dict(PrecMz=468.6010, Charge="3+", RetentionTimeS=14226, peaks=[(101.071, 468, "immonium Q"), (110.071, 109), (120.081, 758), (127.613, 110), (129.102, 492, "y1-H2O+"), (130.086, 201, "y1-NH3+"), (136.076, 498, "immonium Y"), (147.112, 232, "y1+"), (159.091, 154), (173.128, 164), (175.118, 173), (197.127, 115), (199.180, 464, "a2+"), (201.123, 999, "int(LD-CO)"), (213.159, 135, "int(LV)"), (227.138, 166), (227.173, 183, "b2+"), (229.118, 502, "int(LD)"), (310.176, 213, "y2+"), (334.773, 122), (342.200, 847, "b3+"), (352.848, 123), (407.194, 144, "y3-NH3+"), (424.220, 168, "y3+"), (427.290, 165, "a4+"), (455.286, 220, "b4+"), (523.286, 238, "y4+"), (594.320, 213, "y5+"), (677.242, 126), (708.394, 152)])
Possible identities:
  ILDLVQQAVNYK (confidence 0.99)
Monoisotopic mass: 1402.7820 Da
Precursor error: -0.6 ppm
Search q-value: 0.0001
Source protein: Hoip-prov protein (TRIADDRAFT_51156, B3SCL5)

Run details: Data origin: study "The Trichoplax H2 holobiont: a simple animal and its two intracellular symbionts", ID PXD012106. Sampled organism(s): Trichoplax sp. H2. Sample conditions: material: whole animals. enzyme=trypsin. Acquisition: HCD on Q Exactive.